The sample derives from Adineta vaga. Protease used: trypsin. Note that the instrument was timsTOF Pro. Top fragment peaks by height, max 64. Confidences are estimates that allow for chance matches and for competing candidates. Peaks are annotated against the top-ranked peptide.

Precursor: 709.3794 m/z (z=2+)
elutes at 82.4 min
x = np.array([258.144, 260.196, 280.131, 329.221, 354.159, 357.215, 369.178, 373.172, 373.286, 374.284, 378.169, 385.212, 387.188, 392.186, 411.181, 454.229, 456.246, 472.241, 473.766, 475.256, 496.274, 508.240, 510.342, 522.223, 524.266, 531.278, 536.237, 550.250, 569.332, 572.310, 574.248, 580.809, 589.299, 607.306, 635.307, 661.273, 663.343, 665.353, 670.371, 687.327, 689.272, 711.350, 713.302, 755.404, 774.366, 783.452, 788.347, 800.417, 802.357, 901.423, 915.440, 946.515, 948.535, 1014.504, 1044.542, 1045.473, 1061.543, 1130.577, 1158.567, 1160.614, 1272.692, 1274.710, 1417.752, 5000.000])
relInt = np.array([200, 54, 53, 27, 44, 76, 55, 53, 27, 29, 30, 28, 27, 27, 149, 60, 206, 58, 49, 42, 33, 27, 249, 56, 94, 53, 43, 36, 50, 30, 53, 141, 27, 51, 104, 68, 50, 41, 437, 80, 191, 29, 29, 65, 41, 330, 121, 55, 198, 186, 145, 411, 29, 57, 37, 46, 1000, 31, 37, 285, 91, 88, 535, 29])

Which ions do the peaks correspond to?
m/z 260.196: y(2)
m/z 373.286: y(3)
m/z 510.342: y(4)
m/z 670.371: y(5)
m/z 783.452: y(6)
m/z 946.515: y(7)
m/z 473.766: y(7)²⁺
m/z 1061.543: y(8)
m/z 531.278: y(8)²⁺
m/z 1160.614: y(9)
m/z 580.809: y(9)²⁺
m/z 258.144: b(3)
m/z 357.215: b(4)
m/z 472.241: b(5)
m/z 635.307: b(6)
m/z 1045.473: b(9)
m/z 1158.567: b(10)
m/z 454.229: b(5)-H2O
m/z 329.221: a(4)
m/z 607.306: a(6)
m/z 1417.752: parent
m/z 378.169: internal VDY
m/z 385.212: internal GLVD
m/z 411.181: internal IC[Carbamidomethyl]H
m/z 524.266: internal IC[Carbamidomethyl]HI
m/z 574.248: internal YIC[Carbamidomethyl]H

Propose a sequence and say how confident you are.
SGLVDYIC[Carbamidomethyl]HILK
Probability correct: 99%

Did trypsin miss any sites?
Zero missed sites.

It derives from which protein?
Protein transport protein Sec24C (EDS130_LOCUS809, A0A813MMR1, Adineta ricciae), residues 345 to 356.